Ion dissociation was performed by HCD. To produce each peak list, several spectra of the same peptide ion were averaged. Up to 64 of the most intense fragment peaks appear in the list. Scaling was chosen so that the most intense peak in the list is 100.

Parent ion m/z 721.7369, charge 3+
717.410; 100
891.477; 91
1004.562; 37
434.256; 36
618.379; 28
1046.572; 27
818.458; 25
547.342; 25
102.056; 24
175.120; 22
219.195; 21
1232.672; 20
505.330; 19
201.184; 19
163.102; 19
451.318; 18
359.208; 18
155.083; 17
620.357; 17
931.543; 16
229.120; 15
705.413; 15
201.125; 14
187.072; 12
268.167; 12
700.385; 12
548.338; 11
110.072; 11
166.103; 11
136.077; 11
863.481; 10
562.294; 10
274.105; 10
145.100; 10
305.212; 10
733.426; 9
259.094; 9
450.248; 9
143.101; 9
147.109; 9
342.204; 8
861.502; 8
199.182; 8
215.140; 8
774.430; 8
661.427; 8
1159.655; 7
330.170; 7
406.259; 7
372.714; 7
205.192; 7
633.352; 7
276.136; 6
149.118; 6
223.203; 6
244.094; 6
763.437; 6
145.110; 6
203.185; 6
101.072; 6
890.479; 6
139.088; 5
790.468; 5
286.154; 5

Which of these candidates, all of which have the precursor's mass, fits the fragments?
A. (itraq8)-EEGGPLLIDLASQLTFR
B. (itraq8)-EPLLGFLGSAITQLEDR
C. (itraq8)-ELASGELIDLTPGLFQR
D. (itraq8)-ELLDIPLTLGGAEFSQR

C
Number of matched b and y ions: 2 for A, 2 for B, 16 for C and 3 for D.

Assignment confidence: near certain, 99%
Explained peaks: {"immonium Q": 101.072, "immonium E": 102.056, "int(PG)": 155.083, "y1": 175.120, "int(GE)": 187.072, "int(ID-CO)": 201.125, "int(LT)": 215.140, "int(ID)": 229.120, "int(PGL)": 268.167, "int(SGE)": 274.105, "int(FQ)": 276.136, "y2-NH3": 286.154, "intact tag": 305.212, "int(DLT)": 330.170, "int(LID)": 342.204, "y6(2+)": 359.208, "a1": 406.259, "b1": 434.256, "y3": 450.248, "b2": 547.342, "b2 isotope": 548.338, "b3": 618.379, "y5": 620.357, "y6-NH3": 700.385, "b4": 705.413, "y6": 717.410, "y7": 818.458, "a6": 863.481, "b6": 891.477, "y8": 931.543, "b7": 1004.562, "y9": 1046.572, "y10": 1159.655, "b9": 1232.672}